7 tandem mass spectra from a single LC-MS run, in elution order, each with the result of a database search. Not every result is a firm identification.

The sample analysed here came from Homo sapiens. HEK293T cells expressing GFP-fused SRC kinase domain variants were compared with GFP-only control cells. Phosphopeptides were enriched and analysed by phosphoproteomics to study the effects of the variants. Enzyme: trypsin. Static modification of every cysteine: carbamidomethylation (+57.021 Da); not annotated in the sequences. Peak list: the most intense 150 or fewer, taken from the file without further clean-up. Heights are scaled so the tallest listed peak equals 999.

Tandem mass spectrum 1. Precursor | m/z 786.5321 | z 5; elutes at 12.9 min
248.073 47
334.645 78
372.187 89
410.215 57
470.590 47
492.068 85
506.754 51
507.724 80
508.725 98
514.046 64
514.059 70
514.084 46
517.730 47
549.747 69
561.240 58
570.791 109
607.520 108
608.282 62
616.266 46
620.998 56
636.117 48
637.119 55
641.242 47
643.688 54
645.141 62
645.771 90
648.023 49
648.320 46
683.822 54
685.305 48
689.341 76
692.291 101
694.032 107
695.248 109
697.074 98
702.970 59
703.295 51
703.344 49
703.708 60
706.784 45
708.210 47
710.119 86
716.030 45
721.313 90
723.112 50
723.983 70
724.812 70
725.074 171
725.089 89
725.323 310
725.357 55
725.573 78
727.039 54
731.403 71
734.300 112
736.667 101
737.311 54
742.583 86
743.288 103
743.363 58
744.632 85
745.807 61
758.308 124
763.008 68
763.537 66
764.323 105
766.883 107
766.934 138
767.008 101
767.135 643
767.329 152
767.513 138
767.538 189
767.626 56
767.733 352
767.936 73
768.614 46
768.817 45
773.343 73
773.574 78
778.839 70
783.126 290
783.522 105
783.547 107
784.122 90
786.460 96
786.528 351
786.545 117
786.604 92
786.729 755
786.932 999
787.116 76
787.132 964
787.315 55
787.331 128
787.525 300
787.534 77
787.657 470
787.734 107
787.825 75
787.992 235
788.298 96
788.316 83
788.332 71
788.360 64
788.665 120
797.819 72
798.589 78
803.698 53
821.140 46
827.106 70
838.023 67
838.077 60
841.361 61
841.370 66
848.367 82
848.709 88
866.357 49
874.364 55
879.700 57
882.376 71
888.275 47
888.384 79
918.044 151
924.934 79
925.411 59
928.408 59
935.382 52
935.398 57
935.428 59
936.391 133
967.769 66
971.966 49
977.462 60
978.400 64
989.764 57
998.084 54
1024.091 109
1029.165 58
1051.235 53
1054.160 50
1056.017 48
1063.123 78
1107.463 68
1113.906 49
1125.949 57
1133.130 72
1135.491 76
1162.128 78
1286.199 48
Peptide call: none found

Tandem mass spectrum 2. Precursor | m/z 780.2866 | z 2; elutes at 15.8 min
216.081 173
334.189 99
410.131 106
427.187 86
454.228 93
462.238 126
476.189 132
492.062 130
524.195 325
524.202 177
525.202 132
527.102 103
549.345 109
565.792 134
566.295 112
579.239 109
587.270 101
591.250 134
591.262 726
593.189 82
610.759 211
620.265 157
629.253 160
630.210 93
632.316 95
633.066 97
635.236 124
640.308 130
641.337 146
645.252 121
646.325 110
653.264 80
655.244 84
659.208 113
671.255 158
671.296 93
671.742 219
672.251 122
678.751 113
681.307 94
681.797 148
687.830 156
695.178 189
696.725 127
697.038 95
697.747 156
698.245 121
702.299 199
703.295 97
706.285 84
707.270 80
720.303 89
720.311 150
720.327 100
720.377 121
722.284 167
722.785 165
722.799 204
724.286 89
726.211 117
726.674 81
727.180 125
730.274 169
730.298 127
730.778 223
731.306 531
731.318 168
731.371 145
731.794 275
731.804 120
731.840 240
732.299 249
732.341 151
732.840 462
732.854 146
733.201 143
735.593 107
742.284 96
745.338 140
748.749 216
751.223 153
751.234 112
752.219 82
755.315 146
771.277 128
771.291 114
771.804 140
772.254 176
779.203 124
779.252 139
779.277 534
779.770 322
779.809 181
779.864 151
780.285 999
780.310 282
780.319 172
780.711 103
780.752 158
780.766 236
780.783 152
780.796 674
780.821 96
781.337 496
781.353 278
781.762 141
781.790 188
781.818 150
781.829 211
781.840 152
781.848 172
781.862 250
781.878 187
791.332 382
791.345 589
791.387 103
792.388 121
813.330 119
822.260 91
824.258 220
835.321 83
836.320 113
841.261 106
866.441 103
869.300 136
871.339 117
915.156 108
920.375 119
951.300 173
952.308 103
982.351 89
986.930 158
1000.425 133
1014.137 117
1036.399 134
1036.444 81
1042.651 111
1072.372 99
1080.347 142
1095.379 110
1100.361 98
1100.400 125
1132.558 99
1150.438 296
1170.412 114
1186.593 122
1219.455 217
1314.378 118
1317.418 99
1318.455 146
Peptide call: EIS[Phospho]DDEAEEEKGE [0.99]
Peak annotations:
- b3, 410.131
- b4-98, 427.187
- internal-S[Phospho]DDE, 527.102
- y5, 591.262
- b11-98^2, 629.253
- b6-98, 671.255
- b12-18^2, 697.747
- b12-18^2 13C, 698.245
- y6-18, 702.299
- y6, 720.311
- p-98^2, 731.306
- b7-98, 742.284
- b6-18, 751.223
- p-18^2, 771.277
- p^2, 780.285
- y7, 791.345
- b7-18, 822.260
- b8-98, 871.339
- y8, 920.375
- b8-18, 951.300
- b8-18 13C, 952.308
- b9-18, 1080.347
- y10, 1150.438
- y11-98, 1219.455
- y11, 1317.418

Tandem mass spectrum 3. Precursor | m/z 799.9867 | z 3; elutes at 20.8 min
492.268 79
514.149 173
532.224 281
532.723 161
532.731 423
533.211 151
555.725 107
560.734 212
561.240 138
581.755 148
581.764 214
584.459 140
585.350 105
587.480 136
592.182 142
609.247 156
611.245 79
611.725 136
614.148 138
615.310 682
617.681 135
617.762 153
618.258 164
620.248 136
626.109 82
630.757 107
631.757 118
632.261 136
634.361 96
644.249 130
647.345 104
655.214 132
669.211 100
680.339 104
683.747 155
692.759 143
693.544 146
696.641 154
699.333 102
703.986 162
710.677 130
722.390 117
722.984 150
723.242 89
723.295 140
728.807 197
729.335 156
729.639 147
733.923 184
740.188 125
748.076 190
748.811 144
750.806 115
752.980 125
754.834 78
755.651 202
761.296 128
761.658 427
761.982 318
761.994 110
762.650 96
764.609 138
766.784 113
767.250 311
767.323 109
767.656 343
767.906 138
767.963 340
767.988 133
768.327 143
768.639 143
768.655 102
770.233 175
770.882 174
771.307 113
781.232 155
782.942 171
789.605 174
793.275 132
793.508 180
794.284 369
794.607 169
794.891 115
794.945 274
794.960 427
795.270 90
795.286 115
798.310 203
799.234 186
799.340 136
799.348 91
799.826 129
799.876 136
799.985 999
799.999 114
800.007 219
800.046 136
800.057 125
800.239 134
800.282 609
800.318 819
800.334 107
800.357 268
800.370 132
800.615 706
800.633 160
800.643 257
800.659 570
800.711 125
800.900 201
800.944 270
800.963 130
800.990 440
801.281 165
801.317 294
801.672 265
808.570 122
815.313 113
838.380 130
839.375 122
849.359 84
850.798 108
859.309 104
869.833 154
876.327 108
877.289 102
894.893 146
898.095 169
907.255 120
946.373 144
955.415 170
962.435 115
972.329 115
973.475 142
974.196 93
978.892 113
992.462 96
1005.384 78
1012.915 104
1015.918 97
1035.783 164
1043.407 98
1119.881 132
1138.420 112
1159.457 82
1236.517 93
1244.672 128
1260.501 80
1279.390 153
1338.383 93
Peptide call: unidentified

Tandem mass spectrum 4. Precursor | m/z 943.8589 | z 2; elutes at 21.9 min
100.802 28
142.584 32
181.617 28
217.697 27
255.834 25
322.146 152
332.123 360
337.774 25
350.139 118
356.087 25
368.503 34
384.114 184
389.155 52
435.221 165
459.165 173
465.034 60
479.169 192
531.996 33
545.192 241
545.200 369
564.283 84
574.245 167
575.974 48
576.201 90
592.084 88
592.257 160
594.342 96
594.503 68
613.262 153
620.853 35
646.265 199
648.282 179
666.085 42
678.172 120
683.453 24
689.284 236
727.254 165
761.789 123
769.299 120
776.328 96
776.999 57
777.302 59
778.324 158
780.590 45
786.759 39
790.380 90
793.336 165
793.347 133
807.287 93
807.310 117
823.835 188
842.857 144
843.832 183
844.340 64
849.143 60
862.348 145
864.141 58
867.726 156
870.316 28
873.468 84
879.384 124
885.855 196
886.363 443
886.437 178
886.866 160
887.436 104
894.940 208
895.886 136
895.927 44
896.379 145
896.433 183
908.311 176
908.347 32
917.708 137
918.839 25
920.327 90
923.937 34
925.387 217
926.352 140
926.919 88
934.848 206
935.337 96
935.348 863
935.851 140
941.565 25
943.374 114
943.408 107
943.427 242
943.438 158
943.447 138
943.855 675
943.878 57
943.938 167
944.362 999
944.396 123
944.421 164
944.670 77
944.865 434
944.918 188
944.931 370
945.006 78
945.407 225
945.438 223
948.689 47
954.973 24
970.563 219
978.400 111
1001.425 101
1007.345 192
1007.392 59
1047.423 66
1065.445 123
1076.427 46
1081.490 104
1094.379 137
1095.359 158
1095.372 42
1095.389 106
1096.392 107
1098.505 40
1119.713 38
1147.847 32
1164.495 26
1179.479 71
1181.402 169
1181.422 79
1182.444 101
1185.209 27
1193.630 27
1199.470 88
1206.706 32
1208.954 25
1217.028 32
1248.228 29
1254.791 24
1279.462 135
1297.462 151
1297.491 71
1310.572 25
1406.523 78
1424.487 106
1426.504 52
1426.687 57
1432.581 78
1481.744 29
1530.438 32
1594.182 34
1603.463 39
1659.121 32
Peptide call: DSFIENSSSNCTSGSS[Phospho]K [0.65]; DSFIENSSSNCTSGS[Phospho]SK [0.25]; DSFIENSSSNCTS[Phospho]GSSK [0.05]
The peaks do not settle the modification site.
Peak annotations, taking the likeliest candidate:
- a3, 322.146
- b3-18, 332.123
- b3, 350.139
- y3-17, 384.114
- y5, 545.200
- b5-18, 574.245
- b5, 592.257
- b6-17, 689.284
- y14^2, 769.299
- b7-17, 776.328
- b7, 793.336
- b8-18, 862.348
- y16^2, 886.363
- y16^2 13C, 886.866
- y8, 920.327
- p-18^2, 934.848
- p-17^2, 935.348
- p-17^2 13C, 935.851
- y9, 1007.345
- y10, 1094.379
- y10 13C, 1095.389
- y10 13C2, 1096.392
- y11, 1181.422
- y13, 1424.487

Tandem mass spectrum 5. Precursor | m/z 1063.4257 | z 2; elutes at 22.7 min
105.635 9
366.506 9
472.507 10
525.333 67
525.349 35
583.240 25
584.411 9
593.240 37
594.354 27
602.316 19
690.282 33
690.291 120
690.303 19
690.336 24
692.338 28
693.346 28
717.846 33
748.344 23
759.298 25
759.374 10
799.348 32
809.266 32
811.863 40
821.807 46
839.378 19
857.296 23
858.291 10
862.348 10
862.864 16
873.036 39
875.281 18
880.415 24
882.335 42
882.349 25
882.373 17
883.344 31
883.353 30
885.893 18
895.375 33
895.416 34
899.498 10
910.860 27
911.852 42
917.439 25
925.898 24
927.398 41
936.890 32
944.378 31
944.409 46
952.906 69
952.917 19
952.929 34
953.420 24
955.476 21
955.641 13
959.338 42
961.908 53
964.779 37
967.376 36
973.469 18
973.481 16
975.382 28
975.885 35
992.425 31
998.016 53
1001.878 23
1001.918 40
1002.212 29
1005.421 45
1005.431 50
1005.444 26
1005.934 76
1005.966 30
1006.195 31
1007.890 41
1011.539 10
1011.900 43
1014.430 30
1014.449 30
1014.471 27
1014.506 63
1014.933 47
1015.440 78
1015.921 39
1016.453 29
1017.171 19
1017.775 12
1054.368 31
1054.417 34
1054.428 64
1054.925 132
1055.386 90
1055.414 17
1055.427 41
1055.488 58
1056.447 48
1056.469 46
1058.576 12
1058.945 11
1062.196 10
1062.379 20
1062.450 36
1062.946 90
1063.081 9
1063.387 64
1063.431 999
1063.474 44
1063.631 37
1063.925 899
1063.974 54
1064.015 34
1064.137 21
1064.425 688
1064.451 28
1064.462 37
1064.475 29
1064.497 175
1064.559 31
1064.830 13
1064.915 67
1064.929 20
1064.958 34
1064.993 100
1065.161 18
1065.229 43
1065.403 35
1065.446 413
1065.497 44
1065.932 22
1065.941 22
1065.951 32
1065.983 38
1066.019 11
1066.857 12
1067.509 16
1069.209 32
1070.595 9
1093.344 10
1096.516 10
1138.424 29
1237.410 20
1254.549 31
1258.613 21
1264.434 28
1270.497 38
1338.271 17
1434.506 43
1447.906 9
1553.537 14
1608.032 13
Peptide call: KPVTVS[Phospho]PTT[Phospho]PTS[Phospho]PTEGEAS [0.70]; KPVTVS[Phospho]PT[Phospho]TPTS[Phospho]PTEGEAS [0.15]; KPVTVS[Phospho]PTT[Phospho]PT[Phospho]SPTEGEAS [0.05]
The peaks do not settle the modification site.
Peak annotations, taking the likeliest candidate:
- b5, 525.333
- y6, 593.240
- b6-98, 594.354
- y7, 690.291
- b6, 692.338
- y8, 857.296
- b15^2, 882.349
- b16^2, 910.860
- b18-98^2, 961.908
- b9-98, 973.481
- b17^2, 975.382
- b17^2 13C, 975.885
- p-98^2, 1014.430
- p-18^2, 1054.417
- b9-17, 1054.428
- y10, 1055.386
- y11-98, 1138.424
- y13, 1434.506

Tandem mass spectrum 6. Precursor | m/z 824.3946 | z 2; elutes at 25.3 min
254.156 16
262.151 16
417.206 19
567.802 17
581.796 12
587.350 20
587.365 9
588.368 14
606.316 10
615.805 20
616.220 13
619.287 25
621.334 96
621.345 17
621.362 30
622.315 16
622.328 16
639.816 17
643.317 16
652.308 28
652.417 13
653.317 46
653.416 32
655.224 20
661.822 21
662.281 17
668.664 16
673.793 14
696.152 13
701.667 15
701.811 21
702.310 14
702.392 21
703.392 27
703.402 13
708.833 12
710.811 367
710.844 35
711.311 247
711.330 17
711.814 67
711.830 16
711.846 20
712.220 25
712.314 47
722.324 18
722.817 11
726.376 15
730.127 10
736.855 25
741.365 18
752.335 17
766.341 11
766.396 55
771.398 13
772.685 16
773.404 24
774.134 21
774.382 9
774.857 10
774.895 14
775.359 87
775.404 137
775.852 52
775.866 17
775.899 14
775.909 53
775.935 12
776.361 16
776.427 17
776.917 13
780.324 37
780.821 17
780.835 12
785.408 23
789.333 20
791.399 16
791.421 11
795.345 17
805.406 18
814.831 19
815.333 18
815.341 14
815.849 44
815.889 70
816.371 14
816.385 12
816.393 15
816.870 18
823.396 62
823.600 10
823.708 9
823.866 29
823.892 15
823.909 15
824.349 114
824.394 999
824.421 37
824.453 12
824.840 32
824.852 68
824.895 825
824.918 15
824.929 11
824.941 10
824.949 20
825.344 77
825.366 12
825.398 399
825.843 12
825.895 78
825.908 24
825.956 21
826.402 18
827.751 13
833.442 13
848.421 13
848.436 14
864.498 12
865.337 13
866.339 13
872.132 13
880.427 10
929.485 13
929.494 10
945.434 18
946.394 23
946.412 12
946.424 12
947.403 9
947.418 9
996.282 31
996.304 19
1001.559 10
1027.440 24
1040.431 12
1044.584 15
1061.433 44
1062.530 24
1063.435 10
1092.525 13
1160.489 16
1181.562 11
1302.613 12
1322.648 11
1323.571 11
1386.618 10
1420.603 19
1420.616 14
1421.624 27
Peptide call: VKPYVN[Deamidated]GTS[Phospho]PVYSR [0.45]
Peak annotations:
- y2, 262.151
- b5, 587.350
- y5, 621.334
- y12-98^2, 661.822
- y11^2, 662.281
- y12-18^2, 701.811
- y12-18^2 13C, 702.310
- b6, 702.392
- b6 13C, 703.402
- y12^2, 710.811
- y12^2 13C, 711.311
- y12^2 13C2, 711.814
- y13-17^2, 766.341
- y13^2, 774.857
- p-98^2, 775.404
- p-98^2 13C, 775.899
- y7-98, 791.399
- p-17^2, 815.889
- p-17^2 13C, 816.385
- p-17^2 13C, 816.393
- p^2, 824.394
- y8-98, 848.421
- b9-98, 929.485
- y8, 946.394
- y8 13C, 947.403
- b9, 1027.440
- y9, 1061.433
- y10-98, 1062.530
- y10, 1160.489
- y12-98, 1322.648
- y11, 1323.571
- b12, 1386.618
- y12, 1420.616

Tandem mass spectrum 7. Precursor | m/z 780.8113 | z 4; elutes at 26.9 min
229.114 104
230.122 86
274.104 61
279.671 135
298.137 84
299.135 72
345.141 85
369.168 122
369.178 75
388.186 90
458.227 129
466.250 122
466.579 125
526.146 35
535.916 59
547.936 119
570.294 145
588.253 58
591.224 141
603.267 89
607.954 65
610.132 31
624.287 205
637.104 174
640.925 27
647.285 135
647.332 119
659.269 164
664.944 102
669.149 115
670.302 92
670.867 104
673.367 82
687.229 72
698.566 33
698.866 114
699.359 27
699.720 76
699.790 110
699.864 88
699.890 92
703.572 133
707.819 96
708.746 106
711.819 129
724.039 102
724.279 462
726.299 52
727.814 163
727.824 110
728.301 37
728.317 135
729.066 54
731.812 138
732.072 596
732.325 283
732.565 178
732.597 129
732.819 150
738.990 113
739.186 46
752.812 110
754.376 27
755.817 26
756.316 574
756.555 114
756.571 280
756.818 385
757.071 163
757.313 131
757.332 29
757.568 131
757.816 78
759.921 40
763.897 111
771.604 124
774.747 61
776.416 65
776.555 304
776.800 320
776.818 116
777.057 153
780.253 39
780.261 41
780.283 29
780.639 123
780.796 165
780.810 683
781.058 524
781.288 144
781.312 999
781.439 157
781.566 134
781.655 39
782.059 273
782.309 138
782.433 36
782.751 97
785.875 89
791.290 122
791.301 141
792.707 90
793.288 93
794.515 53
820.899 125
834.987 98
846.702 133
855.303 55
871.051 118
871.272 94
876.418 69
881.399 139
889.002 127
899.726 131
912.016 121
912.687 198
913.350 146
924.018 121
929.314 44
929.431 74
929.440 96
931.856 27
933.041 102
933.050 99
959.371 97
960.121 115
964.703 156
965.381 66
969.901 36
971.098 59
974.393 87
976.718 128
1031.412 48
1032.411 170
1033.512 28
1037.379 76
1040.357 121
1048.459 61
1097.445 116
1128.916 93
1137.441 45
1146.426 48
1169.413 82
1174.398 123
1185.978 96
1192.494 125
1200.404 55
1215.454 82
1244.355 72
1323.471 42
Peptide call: LDS[Phospho]AAYKSDDS[Phospho]S[Phospho]DEGSLHIDTDTKPGR [0.15]; LDSAAYKS[Phospho]DDS[Phospho]S[Phospho]DEGSLHIDTDTKPGR [0.15]
The peaks do not settle the modification site.
Peak annotations, taking the likeliest candidate:
- b2, 229.114
- y5^2, 279.671
- b3-98, 298.137
- b4-98, 369.178
- y13^3, 466.250
- y10^2, 570.294
- y16^3, 603.267
- y6, 673.367
- y13^2, 698.866
- y14-18^2, 754.376
- p-98^4, 756.316
- p-98^4 13C, 756.571
- p-98^4 13C2, 756.818
- p-98^4 13C3, 757.071
- p-17^4, 776.555
- p-17^4 13C, 776.800
- p-17^4 13C2, 777.057
- p^4, 780.810
- p^4 13C, 781.058
- p^4 13C2, 781.312
- p^4 13C3, 781.566
- y15^2, 820.899
- y25^3, 964.703
- b9, 1031.412
- b10-98, 1048.459
- y20-98^2, 1097.445
- y20-18^2, 1137.441
- b10, 1146.426
- b11-98, 1215.454
- b23-18^2, 1323.471